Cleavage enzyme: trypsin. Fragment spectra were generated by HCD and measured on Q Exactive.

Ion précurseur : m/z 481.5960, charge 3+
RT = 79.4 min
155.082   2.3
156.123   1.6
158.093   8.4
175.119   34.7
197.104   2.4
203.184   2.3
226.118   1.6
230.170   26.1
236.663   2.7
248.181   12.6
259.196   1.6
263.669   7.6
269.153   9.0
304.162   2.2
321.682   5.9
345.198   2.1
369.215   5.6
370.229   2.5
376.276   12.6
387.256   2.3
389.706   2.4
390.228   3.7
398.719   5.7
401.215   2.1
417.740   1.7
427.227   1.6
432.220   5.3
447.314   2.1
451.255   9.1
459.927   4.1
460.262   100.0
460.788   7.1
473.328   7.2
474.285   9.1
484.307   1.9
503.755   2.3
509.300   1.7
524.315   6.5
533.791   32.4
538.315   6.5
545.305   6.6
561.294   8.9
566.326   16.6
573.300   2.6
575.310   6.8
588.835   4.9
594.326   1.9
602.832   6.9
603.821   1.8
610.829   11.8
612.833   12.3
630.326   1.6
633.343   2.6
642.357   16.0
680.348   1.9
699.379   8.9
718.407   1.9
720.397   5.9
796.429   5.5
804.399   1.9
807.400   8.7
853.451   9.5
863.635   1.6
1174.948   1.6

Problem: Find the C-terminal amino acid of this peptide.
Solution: R, that is, arginine.

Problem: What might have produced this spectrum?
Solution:
  (tmt)-M(ox)GRGPGPLQER - very high, 99%

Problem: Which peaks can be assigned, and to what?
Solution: 158.09: y1-NH3, 175.12: y1, 230.17: intact tag, 304.16: y2, 321.68: y5++, 370.23: b2-CH4SO, 398.72: y7++, 401.22: b6++, 427.23: y8++, 432.22: y3, 460.26: precursor-CH4SO+++, 533.79: y10++, 545.31: y4, 573.30: b3-NH3, 630.33: b4-NH3, 642.36: y5, 699.38: y6, 796.43: y7, 853.45: y8

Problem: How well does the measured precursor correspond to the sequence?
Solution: The m/z calculates to 481.5960, so the error is -0.1 ppm.